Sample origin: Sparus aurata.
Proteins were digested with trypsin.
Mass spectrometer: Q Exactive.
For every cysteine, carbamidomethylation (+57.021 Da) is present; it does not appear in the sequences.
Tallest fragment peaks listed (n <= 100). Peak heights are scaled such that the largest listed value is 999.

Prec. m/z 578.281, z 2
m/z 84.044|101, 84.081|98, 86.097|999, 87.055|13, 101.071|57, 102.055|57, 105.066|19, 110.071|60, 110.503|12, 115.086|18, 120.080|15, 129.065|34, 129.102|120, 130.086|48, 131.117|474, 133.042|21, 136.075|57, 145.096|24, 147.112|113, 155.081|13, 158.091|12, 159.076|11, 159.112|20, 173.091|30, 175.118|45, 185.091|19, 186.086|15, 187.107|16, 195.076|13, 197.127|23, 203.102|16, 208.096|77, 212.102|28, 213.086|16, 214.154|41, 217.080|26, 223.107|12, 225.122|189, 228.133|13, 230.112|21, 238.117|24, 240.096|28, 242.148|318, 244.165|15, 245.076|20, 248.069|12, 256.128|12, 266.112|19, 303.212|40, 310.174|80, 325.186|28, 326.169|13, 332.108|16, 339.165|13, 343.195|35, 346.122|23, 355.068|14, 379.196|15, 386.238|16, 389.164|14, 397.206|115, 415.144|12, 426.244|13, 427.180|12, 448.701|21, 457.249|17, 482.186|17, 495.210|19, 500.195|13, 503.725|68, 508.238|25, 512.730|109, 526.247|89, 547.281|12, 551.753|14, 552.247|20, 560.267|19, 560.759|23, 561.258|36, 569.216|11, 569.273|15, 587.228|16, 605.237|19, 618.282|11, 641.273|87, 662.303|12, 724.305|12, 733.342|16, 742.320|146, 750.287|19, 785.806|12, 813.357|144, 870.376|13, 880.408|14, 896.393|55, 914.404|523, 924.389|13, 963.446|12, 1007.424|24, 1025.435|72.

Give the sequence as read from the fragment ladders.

A neutral mass of 1154.547 Da follows from the precursor at m/z 578.281 with charge 2+.

Reading the y ions from the C-terminus, with water plus a proton (19.018) as the start:
y1 147.112: +128.094 = K
y2 310.174: +163.062 = Y
y3 397.206: +87.032 = S
y4 526.247: +129.041 = E
y5 641.273: +115.026 = D
y6 742.320: +101.047 = T
y7 813.357: +71.037 = A
y8 914.404: +101.047 = T
What is left from the last y ion to MH+: 241.15 = perhaps L/I + Q (order unknown)

Reading from the N-terminal end, the b series starts at a proton (1.007):
b2 242.148: +241.141 = perhaps L/I + Q (order unknown)
b3 343.195: +101.047 = T

Combined: <gap 241.141>TATDESYK. These steps give only the mass of each gap.

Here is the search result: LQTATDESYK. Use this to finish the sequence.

Gap 241.141 -> LQ (241.143)
Peptide mass: 1154.546 Da (calculated).

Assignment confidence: secure, 99%
Fragment annotation:
mz,ion
84.044,immonium E-18
84.081,immonium K-17
86.097,immonium L/I
101.071,immonium Q
102.055,immonium E
129.102,y1-18
130.086,y1-17
136.075,immonium Y
145.096,internal TA-28
147.112,y1
155.081,internal TA-18
173.091,internal TA
212.102,internal QT-18
214.154,a2
217.080,internal TD
225.122,b2-17
230.112,internal QT
242.148,b2
245.076,internal DE
310.174,y2
325.186,b3-18
326.169,b3-17
332.108,internal DES
343.195,b3
346.122,internal TDE
379.196,y3-18
389.164,internal TATD
397.206,y3
448.701,y8-18(2+)
508.238,y4-18
512.730,y9-18(2+)
526.247,y4
569.273,p-18(2+)
641.273,y5
724.305,y6-18
742.320,y6
813.357,y7
896.393,y8-18
914.404,y8
1025.435,y9-17
Apparently also in the isolation window: VSCSGSQM[Oxidation]FADEDKR/3 at m/z 578.25, with y1 175.118, b2 187.107, y2 303.212, y4 547.281, y5 662.303, y6 733.342, y7 880.408